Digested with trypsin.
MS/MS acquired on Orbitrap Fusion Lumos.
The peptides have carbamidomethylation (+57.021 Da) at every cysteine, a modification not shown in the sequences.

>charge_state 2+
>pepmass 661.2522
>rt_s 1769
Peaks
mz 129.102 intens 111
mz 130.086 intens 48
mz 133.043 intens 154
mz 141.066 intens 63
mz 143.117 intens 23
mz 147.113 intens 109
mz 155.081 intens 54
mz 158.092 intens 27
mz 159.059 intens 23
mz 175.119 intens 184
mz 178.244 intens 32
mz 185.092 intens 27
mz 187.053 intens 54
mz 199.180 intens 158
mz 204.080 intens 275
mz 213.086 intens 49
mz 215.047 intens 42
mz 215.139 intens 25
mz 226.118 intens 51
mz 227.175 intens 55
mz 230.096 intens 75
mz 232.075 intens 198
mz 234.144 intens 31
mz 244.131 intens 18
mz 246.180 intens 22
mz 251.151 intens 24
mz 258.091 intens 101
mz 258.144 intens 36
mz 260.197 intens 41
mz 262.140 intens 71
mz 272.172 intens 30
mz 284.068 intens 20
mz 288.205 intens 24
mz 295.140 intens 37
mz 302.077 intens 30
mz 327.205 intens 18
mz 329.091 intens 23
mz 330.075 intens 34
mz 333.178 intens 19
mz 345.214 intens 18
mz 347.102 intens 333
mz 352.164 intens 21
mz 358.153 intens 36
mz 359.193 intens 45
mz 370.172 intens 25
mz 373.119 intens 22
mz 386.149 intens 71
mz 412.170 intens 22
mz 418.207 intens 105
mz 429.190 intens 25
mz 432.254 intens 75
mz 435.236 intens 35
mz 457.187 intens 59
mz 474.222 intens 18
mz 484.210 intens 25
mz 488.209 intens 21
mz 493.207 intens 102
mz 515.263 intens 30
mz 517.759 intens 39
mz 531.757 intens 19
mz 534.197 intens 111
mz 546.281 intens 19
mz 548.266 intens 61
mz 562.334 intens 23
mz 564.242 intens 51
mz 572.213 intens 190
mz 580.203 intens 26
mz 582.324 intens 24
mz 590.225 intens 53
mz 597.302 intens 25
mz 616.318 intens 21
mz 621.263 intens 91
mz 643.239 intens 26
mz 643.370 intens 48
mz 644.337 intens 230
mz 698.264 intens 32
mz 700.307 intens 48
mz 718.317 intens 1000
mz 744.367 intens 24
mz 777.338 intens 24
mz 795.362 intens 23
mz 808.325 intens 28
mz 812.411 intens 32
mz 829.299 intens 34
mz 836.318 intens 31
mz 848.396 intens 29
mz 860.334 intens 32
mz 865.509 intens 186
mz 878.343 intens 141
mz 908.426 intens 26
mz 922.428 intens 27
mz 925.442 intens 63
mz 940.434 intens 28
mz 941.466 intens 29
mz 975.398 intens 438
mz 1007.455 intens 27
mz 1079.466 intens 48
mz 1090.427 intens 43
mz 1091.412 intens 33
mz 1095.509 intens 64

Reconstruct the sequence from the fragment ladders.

Charge 2+ and m/z 661.2522 put the neutral mass of the precursor at 1320.490 Da.

y series, C-terminal residue first, counted from water plus a proton (19.018):
y1 147.113: +128.095 = K
y2 262.140: +115.027 = D
y3 333.178: +71.038 = A
y4 493.207: +160.029 = C(+57.02)
y5 564.242: +71.035 = A
y6 621.263: +57.021 = G
y7 718.317: +97.054 = P
y8 878.343: +160.026 = C(+57.02)
y9 975.398: +97.055 = P
y10 1090.427: +115.029 = D
Remaining mass between the last y ion and MH+: 231.07 = tentatively A + C(+57.02), order unknown

b ladder, read from the N-terminal end, beginning with a proton (1.007):
b2 232.075: +231.068 = tentatively A + C(+57.02), order unknown
b3 347.102: +115.027 = D
b ion 829.299: +482.197 = an unassigned stretch

Combined: <231.068>DPCPGACADK. These steps give only the mass of each gap.

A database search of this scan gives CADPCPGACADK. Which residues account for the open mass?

231.068 Da is C[Carbamidomethyl]A, whose residues add up to 231.068.
The peptide's calculated mass is 1320.490 Da.

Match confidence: 0.99
Assigned peaks: [(147.11, "y1"), (262.14, "y2"), (333.18, "y3"), (493.21, "y4"), (564.24, "y5"), (621.26, "y6"), (718.32, "y7"), (878.34, "y8"), (975.40, "y9"), (488.21, "y9^2+"), (1090.43, "y10"), (232.08, "b2"), (347.10, "b3"), (829.30, "b8"), (129.10, "y1-H2O"), (130.09, "y1-NH3"), (244.13, "y2-H2O"), (700.31, "y7-H2O"), (860.33, "y8-H2O"), (329.09, "b3-H2O"), (133.04, "a1"), (204.08, "a2"), (155.08, "internal PG"), (185.09, "internal DP-CO"), (213.09, "internal DP"), (226.12, "internal PGA"), (230.10, "internal PC-CO"), (258.09, "internal PC"), (373.12, "internal DPC"), (386.15, "internal CPGA"), (457.19, "internal PGACA"), (572.21, "internal PGACAD")]